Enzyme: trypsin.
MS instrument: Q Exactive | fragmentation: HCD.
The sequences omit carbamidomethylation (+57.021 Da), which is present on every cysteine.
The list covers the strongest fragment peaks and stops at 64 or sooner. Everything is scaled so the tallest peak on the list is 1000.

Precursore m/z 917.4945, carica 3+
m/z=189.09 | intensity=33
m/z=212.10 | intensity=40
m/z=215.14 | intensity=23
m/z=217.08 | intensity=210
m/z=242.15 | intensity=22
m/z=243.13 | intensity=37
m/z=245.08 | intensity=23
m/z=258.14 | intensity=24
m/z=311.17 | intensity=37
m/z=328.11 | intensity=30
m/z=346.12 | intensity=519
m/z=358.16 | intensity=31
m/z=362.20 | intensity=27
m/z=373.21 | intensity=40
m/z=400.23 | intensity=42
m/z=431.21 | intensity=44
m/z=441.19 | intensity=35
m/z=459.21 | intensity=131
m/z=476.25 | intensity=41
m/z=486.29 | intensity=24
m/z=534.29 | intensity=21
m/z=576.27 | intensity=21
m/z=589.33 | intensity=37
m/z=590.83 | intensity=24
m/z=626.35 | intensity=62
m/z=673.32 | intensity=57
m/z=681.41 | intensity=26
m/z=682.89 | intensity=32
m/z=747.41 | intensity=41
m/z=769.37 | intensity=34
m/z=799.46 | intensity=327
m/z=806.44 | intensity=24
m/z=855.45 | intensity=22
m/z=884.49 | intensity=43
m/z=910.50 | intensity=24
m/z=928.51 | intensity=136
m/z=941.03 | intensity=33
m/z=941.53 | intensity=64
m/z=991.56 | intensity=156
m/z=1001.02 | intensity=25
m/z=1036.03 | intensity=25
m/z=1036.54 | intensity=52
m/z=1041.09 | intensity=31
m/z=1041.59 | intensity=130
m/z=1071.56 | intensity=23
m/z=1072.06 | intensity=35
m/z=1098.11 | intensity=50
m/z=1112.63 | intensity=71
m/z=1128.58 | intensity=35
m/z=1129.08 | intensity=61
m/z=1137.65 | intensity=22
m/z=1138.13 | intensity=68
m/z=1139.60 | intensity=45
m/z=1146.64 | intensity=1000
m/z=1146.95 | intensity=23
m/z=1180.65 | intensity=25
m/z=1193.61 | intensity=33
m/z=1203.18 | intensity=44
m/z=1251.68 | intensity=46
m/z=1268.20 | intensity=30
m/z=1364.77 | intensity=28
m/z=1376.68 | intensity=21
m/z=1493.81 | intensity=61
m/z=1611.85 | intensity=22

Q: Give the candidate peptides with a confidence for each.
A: TDELPNVTLRPGMTLAIEPILNAGSK 0.99

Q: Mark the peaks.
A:
* 189.09 = a2
* 212.10 = internal PN
* 215.14 = internal TL
* 217.08 = b2
* 243.13 = internal EL
* 245.08 = internal DE
* 311.17 = internal PNV
* 328.11 = b3-18
* 346.12 = b3
* 358.16 = internal DEL
* 362.20 = y4
* 400.23 = y8^2+
* 431.21 = a4
* 441.19 = b4-18
* 459.21 = b4
* 476.25 = y5
* 589.33 = y6
* 769.37 = b7
* 799.46 = y8
* 806.44 = y16^2+
* 855.45 = b16^2+
* 884.49 = y17^2+
* 910.50 = y9-18
* 928.51 = y9
* 941.03 = y18^2+
* 941.53 = y18^2+ isotope
* 991.56 = y19^2+
* 1041.09 = y20^2+
* 1041.59 = y10
* 1098.11 = y21^2+
* 1112.63 = y11
* 1139.60 = b10
* 1146.64 = y22^2+
* 1203.18 = y23^2+